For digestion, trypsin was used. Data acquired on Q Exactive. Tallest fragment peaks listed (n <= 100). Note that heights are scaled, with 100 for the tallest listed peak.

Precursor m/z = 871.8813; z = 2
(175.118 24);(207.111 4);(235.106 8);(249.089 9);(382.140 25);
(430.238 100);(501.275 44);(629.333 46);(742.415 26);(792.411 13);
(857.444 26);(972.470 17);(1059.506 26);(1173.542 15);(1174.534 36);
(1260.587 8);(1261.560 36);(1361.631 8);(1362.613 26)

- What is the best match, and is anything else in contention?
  {"YAM[Oxidation]TSNSDN[Deamidated]LGAAPSAR": 0.99}

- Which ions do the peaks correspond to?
  - 175.118: y1
- 207.111: a2
- 235.106: b2
- 249.089: internal M[Oxidation]T
- 382.140: b3
- 430.238: y4
- 501.275: y5
- 629.333: y7
- 742.415: y8
- 857.444: y9
- 972.470: y10
- 1059.506: y11
- 1173.542: y12
- 1260.587: y13
- 1361.631: y14

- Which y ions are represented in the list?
  y1, y4, y5, y7, y8, y9, y10, y11, y12, y13 and y14.

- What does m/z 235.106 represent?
  At m/z 235.106: b2, corresponding to the first 2 residues (YA), charge 1+.

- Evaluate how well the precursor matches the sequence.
  By calculation the m/z is 871.8861, which means an error of -5.6 ppm.

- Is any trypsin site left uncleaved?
  The peptide contains none.